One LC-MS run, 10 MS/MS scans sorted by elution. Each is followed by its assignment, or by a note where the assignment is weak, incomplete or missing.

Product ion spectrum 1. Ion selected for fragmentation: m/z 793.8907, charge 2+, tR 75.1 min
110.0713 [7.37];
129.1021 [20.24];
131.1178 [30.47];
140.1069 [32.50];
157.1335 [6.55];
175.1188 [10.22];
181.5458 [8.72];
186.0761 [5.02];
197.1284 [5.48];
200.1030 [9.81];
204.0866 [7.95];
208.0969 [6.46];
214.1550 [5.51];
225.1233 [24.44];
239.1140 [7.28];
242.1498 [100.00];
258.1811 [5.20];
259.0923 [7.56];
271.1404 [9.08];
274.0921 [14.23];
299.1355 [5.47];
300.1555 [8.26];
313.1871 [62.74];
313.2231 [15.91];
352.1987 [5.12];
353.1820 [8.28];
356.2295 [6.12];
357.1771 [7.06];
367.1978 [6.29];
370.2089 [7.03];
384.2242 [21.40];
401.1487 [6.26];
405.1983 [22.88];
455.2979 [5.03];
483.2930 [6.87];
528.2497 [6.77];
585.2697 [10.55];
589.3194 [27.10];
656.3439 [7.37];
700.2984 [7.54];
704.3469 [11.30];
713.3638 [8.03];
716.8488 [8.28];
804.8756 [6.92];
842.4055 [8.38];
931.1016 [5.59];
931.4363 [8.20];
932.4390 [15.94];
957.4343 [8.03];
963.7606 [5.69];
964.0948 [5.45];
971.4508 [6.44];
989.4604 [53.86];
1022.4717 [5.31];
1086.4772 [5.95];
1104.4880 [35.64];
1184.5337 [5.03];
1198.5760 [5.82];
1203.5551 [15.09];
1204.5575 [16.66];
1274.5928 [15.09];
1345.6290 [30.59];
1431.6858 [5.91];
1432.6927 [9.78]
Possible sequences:
  LQAAVDGPMDK(+56.03)KEE, probability 0.85
Monoisotopic mass: 1585.7658 Da
Matched intensity: 66%
Neutral mass: 1585.767 Da
Labelled peaks: [(242.1498, "b2"), (313.1871, "b3"), (989.4604, "y8"), (1104.4880, "y9"), (1345.6290, "y12"), (589.3194, "y4"), (225.1233, "b2-NH3"), (405.1983, "y3"), (384.2242, "b4"), (1204.5575, "y10 isotope"), (932.4390, "y7"), (313.2231, "int. K(+56.03)K"), (1203.5551, "y10"), (1274.5928, "y11"), (704.3469, "y5"), (200.1030, "int. QA"), (271.1404, "int. QAA"), (300.1555, "int. DK(+56.03)"), (259.0923, "y2-H2O"), (656.3439, "int. PMDK(+56.03)K"), (357.1771, "int. AAVD"), (370.2089, "int. QAAV"), (483.2930, "b5"), (528.2497, "int. PMDK(+56.03)"), (971.4508, "y8-H2O"), (367.1978, "b4-NH3"), (401.1487, "int. DGPM"), (356.2295, "a4"), (1086.4772, "y9-H2O"), (214.1550, "a2"), (455.2979, "a5")]

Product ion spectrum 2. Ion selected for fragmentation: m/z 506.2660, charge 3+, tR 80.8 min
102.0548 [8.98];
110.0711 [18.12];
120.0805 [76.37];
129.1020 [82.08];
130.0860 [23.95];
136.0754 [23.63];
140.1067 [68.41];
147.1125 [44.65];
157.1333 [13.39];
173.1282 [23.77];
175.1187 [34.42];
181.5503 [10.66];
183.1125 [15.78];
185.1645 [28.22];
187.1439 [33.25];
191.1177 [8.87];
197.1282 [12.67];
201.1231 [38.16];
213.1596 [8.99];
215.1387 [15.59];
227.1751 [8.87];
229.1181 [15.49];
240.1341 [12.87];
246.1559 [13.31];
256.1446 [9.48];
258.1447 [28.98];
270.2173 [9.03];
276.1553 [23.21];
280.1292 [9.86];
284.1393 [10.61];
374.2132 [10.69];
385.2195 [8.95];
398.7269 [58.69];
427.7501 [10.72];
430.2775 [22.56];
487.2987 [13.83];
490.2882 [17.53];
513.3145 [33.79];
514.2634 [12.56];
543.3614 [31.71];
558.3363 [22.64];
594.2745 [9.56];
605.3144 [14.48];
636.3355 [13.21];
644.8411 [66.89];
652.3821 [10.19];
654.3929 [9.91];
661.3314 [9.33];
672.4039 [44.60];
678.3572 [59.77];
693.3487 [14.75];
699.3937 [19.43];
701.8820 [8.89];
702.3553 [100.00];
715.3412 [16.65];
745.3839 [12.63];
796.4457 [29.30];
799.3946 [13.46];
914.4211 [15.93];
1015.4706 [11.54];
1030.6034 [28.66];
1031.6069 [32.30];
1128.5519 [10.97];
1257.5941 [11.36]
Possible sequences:
  LDLRDDK(+56.03)DTIEK, probability 0.85
Monoisotopic mass: 1515.7781 Da
Matched intensity: 32%
Neutral mass: 1515.776 Da
Labelled peaks: [(702.3553, "y11++"), (129.1020, "y1-H2O"), (644.8411, "y10++"), (147.1125, "y1"), (201.1231, "a2"), (258.1447, "y2-H2O"), (130.0860, "y1-NH3"), (276.1553, "y2"), (490.2882, "y4"), (229.1181, "b2"), (693.3487, "y11-H2O++"), (605.3144, "y5"), (1128.5519, "b9"), (102.0548, "E immonium"), (385.2195, "int. DLR")]

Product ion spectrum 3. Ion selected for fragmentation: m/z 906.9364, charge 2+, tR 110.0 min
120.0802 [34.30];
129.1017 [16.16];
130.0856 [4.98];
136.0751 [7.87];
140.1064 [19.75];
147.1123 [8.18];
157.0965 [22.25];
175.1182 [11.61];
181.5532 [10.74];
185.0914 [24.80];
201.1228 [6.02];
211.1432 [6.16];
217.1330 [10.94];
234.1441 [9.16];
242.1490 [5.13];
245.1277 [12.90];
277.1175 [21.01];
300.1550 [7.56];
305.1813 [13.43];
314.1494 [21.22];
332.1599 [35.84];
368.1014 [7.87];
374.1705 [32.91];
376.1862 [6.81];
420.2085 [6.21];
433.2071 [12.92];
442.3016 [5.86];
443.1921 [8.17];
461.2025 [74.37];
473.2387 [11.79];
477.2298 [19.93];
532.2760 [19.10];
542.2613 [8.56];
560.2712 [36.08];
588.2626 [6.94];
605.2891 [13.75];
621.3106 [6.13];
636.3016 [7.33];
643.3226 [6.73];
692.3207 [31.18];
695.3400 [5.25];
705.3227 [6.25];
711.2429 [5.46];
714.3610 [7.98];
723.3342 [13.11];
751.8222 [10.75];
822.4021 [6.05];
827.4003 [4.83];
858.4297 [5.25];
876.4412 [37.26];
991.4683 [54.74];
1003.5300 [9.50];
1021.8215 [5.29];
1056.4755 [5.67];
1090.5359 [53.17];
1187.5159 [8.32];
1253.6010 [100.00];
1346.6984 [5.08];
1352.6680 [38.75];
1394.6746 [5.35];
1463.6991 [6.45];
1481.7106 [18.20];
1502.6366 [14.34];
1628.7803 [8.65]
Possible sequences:
  SPFEVYVDK(+56.03)SQGDASK, probability 0.90
Monoisotopic mass: 1811.8578 Da
Matched intensity: 84%
Neutral mass: 1811.858 Da
Labelled peaks: [(1253.6010, "y11"), (461.2025, "b4"), (991.4683, "y9"), (1090.5359, "y10"), (1352.6680, "y12"), (876.4412, "y8"), (560.2712, "b5"), (332.1599, "b3"), (120.0802, "F immonium"), (374.1705, "int. PFE"), (692.3207, "y7"), (185.0914, "b2"), (157.0965, "a2"), (314.1494, "b3-H2O"), (277.1175, "int. FE"), (477.2298, "y5"), (532.2760, "a5"), (1481.7106, "y13"), (129.1017, "y1-H2O"), (605.2891, "y6"), (305.1813, "y3"), (723.3342, "b6"), (433.2071, "a4"), (245.1277, "int. PF"), (473.2387, "int. PFEV"), (217.1330, "int. PF-CO"), (234.1441, "y2"), (1628.7803, "y14"), (542.2613, "b5-H2O"), (147.1123, "y1"), (443.1921, "b4-H2O"), (136.0751, "Y immonium"), (300.1550, "int. DK(+56.03)"), (636.3016, "int. PFEVY"), (588.2626, "y6-NH3"), (376.1862, "int. FEV"), (1463.6991, "y13-H2O"), (705.3227, "b6-H2O"), (420.2085, "y4"), (822.4021, "b7"), (695.3400, "a6"), (858.4297, "y8-H2O"), (130.0856, "y1-NH3")]

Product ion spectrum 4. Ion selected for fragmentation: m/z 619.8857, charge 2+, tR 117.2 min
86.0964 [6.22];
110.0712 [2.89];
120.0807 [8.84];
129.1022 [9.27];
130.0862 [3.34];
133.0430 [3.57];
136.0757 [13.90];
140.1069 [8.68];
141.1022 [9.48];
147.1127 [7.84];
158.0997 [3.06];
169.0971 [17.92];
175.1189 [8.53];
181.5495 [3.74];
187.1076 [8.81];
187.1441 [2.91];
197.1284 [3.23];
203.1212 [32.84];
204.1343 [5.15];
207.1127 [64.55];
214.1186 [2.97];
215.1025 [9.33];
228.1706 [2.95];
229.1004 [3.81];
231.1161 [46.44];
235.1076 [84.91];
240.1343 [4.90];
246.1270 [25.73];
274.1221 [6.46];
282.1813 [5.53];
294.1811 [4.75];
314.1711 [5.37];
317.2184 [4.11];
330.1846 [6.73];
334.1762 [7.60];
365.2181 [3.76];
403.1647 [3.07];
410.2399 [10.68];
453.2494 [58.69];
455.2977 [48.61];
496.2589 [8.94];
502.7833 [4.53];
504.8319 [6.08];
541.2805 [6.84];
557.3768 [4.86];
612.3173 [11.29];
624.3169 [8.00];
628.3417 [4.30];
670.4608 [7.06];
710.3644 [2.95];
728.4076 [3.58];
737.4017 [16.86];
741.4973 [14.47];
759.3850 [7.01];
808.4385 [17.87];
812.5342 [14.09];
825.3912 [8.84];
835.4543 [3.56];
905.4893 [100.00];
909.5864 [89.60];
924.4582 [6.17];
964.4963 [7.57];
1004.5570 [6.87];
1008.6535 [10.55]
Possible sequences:
  MVVPAALK(+56.03)VVR, probability 0.85
Monoisotopic mass: 1237.7580 Da
Matched intensity: 32%
Neutral mass: 1237.757 Da
Labelled peaks: [(909.5864, "y8"), (455.2977, "y8++"), (231.1161, "b2"), (203.1212, "a2"), (741.4973, "y6"), (812.5342, "y7"), (1008.6535, "y9"), (175.1189, "y1"), (670.4608, "y5"), (330.1846, "b3"), (86.0964, "L/I immonium"), (504.8319, "y9++"), (240.1343, "int. PAA"), (557.3768, "y4")]

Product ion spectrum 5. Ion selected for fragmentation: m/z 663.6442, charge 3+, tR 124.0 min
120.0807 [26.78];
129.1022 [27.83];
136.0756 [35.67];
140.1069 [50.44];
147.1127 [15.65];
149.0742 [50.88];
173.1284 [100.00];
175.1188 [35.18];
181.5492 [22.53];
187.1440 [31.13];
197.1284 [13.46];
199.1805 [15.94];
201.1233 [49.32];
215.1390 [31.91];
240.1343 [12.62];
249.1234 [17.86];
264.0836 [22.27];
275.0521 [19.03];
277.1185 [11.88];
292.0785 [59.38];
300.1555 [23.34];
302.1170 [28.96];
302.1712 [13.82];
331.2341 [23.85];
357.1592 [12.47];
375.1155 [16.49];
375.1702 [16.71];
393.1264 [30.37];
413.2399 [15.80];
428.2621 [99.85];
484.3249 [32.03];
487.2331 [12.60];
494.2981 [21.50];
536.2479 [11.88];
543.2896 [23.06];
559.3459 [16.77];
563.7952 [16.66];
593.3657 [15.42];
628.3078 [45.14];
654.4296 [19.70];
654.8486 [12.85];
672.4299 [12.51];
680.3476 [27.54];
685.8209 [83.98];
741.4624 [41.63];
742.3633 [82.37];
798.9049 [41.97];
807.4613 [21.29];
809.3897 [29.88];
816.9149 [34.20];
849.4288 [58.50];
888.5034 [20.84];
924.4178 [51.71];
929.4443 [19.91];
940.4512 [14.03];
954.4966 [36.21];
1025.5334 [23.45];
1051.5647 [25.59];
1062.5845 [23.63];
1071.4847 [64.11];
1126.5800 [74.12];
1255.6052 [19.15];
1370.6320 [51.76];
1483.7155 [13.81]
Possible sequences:
  MC(+57.02)TLIDK(+56.03)FDEHDGPVR, probability 0.90
Monoisotopic mass: 1987.9132 Da
Matched intensity: 52%
Neutral mass: 1987.911 Da
Labelled peaks: [(428.2621, "y4"), (685.8209, "y11++"), (742.3633, "y12++"), (1071.4847, "y9"), (292.0785, "b2"), (849.4288, "y14++"), (1370.6320, "y11"), (924.4178, "y8"), (628.3078, "y10++"), (798.9049, "y13++"), (175.1188, "y1"), (215.1390, "int. TL"), (187.1440, "int. TL-CO"), (393.1264, "b3"), (809.3897, "y7"), (680.3476, "y6"), (120.0807, "F immonium"), (300.1555, "int. DK(+56.03)"), (543.2896, "y5"), (264.0836, "a2"), (929.4443, "y15++"), (1255.6052, "y10"), (375.1702, "int. C(+57.02)TL"), (375.1155, "b3-H2O"), (413.2399, "int. IDK(+56.03)"), (1483.7155, "y12"), (197.1284, "int. PV"), (357.1592, "int. C(+57.02)TL-H2O"), (536.2479, "y9++")]

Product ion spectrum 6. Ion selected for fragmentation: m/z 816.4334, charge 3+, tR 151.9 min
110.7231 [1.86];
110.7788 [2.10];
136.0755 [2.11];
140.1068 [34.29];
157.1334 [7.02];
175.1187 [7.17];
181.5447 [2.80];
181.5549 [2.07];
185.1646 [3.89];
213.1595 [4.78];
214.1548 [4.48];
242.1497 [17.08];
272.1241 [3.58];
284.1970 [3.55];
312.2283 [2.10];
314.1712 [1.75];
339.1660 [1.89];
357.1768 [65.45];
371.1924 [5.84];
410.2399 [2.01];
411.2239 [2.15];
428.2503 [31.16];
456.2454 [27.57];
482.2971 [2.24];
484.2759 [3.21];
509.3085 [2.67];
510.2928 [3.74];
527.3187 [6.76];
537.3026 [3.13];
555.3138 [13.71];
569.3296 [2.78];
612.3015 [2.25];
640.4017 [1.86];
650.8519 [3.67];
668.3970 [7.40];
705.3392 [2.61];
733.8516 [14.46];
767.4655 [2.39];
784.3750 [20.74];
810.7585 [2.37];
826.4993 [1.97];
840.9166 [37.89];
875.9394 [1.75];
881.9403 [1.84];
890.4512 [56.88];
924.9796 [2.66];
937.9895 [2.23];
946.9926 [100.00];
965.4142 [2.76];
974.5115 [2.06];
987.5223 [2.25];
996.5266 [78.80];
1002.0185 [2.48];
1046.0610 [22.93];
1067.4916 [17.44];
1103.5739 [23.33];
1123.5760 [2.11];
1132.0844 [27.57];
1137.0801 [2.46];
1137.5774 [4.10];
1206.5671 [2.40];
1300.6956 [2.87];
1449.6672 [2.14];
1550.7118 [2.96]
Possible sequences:
  K(+56.03)GDVVIVLTGWRPGSGFTNTMR, probability 0.90
Monoisotopic mass: 2446.2791 Da
Matched intensity: 88%
Neutral mass: 2446.278 Da
Labelled peaks: [(946.9926, "y17++"), (996.5266, "y18++"), (357.1768, "b3"), (890.4512, "y16++"), (840.9166, "y15++"), (428.2503, "a4"), (456.2454, "b4"), (1132.0844, "y21++"), (1103.5739, "y20++"), (1046.0610, "y19++"), (784.3750, "y14++"), (1067.4916, "y10"), (242.1497, "b2"), (733.8516, "y13++"), (555.3138, "b5"), (668.3970, "b6"), (175.1187, "y1"), (157.1334, "a1"), (527.3187, "a5"), (371.1924, "int. GDVV"), (213.1595, "int. VI"), (214.1548, "a2"), (1137.5774, "b21++ isotope"), (185.1646, "int. VI-CO"), (272.1241, "int. GDV"), (537.3026, "b5-H2O"), (1550.7118, "y14-NH3"), (705.3392, "y12++"), (1137.0801, "b21++"), (1206.5671, "y11-NH3"), (767.4655, "b7"), (810.7585, "precursor-NH3+++"), (987.5223, "y18-H2O++"), (612.3015, "y11++"), (482.2971, "b9-H2O++"), (937.9895, "y17-H2O++"), (1449.6672, "y13-NH3"), (1123.5760, "y21-NH3++"), (312.2283, "int. VVI"), (339.1660, "b3-H2O"), (640.4017, "a6"), (881.9403, "y16-NH3++"), (314.1712, "int. DVV")]

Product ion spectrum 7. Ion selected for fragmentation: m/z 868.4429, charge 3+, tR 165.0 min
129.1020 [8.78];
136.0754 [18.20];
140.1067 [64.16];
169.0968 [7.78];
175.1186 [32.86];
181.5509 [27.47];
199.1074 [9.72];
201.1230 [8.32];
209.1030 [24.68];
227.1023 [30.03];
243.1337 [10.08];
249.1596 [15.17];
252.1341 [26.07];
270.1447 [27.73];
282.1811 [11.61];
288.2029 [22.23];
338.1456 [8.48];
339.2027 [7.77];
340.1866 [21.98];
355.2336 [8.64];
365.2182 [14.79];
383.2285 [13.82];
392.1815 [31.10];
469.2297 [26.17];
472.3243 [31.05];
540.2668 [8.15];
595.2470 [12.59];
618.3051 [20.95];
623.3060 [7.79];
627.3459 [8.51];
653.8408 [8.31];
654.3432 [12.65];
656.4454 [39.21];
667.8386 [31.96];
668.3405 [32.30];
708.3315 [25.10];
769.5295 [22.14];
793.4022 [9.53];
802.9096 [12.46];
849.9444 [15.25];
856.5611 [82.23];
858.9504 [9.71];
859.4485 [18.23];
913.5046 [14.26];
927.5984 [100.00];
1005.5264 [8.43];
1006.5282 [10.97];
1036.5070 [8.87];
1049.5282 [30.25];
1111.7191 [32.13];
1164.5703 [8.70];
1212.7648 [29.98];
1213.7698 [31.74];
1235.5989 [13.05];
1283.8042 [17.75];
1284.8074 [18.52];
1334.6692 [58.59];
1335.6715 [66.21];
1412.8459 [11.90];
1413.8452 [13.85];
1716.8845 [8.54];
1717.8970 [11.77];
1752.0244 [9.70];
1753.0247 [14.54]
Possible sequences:
  YLDIPKMLDAEDIVNTARPDEK(+56.03) at M+1, probability 0.30
  YLDIPK(+56.03)MLDAEDIVNTARPDEK at M+1, probability 0.05
Neutral mass: 2602.307 Da (M+1 peak)
Labelled peaks for the leading candidate: [(392.1815, "b3"), (1049.5282, "y18++"), (136.0754, "Y immonium"), (249.1596, "a2")]

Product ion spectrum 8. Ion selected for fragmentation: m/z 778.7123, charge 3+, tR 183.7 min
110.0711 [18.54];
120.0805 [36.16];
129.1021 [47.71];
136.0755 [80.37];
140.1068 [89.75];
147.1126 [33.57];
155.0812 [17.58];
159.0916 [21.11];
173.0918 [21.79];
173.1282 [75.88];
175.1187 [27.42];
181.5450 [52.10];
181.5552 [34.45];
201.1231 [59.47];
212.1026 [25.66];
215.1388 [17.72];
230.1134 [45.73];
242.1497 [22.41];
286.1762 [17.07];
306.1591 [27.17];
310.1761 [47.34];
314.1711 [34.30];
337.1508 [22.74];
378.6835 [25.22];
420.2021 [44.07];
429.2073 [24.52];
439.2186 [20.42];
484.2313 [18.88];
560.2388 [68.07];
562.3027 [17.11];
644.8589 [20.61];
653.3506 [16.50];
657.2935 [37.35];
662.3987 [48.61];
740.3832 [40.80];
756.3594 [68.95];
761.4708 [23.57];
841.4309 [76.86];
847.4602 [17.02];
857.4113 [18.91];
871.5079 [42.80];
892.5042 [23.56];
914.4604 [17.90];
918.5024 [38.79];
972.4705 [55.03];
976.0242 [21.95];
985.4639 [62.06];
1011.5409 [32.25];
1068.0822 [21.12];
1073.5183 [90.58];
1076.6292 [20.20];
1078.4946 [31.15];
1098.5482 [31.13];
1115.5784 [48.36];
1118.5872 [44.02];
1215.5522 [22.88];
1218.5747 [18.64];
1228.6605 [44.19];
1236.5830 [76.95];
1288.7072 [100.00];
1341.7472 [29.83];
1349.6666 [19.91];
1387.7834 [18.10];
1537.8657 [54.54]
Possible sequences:
  (+56.03)-KEMDPVTQLYTMTSTLEYK, probability 0.55
  K(+56.03)EMDPVTQLYTMTSTLEYK, probability 0.30
Neutral mass: 2333.115 Da
Labelled peaks for the leading candidate: [(1073.5183, "y9"), (136.0755, "Y immonium"), (1236.5830, "y10"), (841.4309, "y7"), (173.1282, "int. VT-CO"), (756.3594, "b6"), (560.2388, "b4"), (985.4639, "b8"), (201.1231, "int. VT"), (972.4705, "y8"), (129.1021, "y1-H2O"), (310.1761, "y2"), (230.1134, "int. TQ"), (420.2021, "b7-H2O++"), (740.3832, "y6"), (657.2935, "b5"), (314.1711, "b2"), (147.1126, "y1"), (1098.5482, "b9"), (212.1026, "int. TQ-H2O"), (378.6835, "b6++"), (429.2073, "b7++"), (242.1497, "int. QL"), (439.2186, "y3"), (1349.6666, "y11"), (857.4113, "b7"), (484.2313, "b8-H2O++"), (1218.5747, "y10-H2O"), (215.1388, "int. TL"), (286.1762, "a2"), (653.3506, "y5")]

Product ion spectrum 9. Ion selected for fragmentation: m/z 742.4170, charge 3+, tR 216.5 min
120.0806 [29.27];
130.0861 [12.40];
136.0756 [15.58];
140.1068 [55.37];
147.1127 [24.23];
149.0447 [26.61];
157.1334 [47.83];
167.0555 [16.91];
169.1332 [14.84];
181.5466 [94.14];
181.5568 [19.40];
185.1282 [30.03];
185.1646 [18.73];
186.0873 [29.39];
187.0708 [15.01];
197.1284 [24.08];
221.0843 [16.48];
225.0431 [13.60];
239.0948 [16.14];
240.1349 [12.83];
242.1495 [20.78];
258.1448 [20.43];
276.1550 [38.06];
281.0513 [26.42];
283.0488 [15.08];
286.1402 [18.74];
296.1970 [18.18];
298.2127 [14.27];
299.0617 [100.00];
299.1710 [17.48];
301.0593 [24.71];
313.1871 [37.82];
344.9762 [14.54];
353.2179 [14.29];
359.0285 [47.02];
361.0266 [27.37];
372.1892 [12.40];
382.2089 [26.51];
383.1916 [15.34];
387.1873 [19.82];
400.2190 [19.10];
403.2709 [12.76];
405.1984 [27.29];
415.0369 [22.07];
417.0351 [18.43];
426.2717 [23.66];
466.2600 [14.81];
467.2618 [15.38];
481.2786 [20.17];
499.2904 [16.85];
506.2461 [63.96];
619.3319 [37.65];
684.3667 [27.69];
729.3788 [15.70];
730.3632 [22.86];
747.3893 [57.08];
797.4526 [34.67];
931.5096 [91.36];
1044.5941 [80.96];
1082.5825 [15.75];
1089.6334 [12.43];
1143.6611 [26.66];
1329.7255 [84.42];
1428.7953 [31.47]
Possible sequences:
  ALQSVGQIVGEVLK(+56.03)QLTEEK, probability 0.90
Monoisotopic mass: 2224.2315 Da
Matched intensity: 60%
Neutral mass: 2224.229 Da
Labelled peaks: [(931.5096, "y7"), (1329.7255, "y11"), (1044.5941, "y8"), (506.2461, "y4"), (747.3893, "y6"), (157.1334, "a2"), (276.1550, "y2"), (313.1871, "b3"), (619.3319, "y5"), (797.4526, "b8"), (1428.7953, "y12"), (185.1282, "b2"), (186.0873, "int. GQ"), (684.3667, "b7"), (405.1984, "y3"), (1143.6611, "y9"), (382.2089, "b4-H2O"), (147.1127, "y1"), (426.2717, "int. LK(+56.03)Q"), (730.3632, "y6-NH3"), (242.1495, "int. LQ"), (258.1448, "y2-H2O"), (481.2786, "b5-H2O"), (387.1873, "y3-H2O"), (400.2190, "b4"), (286.1402, "int. VGE"), (299.1710, "int. GQI"), (499.2904, "b5"), (1082.5825, "b11"), (729.3788, "y6-H2O"), (383.1916, "b4-NH3"), (187.0708, "int. GE"), (466.2600, "y7++"), (298.2127, "int. LK(+56.03)"), (130.0861, "y1-NH3"), (372.1892, "int. QSVG")]

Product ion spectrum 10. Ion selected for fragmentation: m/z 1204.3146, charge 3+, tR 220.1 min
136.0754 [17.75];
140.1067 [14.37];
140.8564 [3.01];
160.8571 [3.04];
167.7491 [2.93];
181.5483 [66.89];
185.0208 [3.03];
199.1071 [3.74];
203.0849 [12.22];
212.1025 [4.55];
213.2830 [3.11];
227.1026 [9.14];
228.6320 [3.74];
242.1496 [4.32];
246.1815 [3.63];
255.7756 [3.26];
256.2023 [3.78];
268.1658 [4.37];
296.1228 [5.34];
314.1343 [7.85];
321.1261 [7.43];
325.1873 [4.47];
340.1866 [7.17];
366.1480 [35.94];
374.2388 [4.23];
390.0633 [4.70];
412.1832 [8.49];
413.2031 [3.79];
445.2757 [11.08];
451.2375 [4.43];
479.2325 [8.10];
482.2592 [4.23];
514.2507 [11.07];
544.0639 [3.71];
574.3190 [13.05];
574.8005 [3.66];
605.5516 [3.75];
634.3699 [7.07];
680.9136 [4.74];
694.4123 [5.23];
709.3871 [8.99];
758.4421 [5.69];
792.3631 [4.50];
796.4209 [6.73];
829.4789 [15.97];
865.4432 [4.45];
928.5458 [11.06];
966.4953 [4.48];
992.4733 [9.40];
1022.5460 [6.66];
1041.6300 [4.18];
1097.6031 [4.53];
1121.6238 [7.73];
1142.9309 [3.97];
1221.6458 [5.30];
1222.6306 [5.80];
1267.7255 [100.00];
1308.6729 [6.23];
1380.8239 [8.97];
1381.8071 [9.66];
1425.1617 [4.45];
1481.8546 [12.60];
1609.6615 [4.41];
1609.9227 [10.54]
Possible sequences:
  AMYLPDTLSPADQLK(+56.03)STLQTLPEIVAK(+56.03)EAQVK, probability 0.80
Neutral mass: 3609.922 Da
Labelled peaks: [(1267.7255, "y11"), (366.1480, "b3"), (136.0754, "Y immonium"), (829.4789, "y7"), (574.3190, "y5"), (1481.8546, "y13"), (203.0849, "b2"), (445.2757, "y4"), (514.2507, "int. PDTLS"), (928.5458, "y8"), (1609.9227, "y14"), (992.4733, "b9"), (227.1026, "int. PE"), (709.3871, "int. PADQLK(+56.03)"), (1380.8239, "y12"), (412.1832, "int. PADQ"), (479.2325, "b4"), (314.1343, "int. PDT"), (340.1866, "int. LPE"), (634.3699, "y11++"), (758.4421, "y6"), (296.1228, "int. PDT-H2O"), (694.4123, "int. PEIVAK(+56.03)"), (792.3631, "b7"), (451.2375, "a4"), (242.1496, "int. QL"), (374.2388, "y3"), (1041.6300, "y9"), (199.1071, "int. PE-CO"), (246.1815, "y2")]

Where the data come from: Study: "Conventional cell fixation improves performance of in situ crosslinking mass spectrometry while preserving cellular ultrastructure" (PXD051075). Species listed for the study: Escherichia coli and Homo sapiens. The sample: strain: A549; material: cells; treatment: 4% formaldehyde fixation; dose: 1 mM labeling reagent; time: 30 min labeling; medium: Ham's F-12K with 10% FBS. Cleavage enzyme: trypsin. Setup: Orbitrap Eclipse, HCD.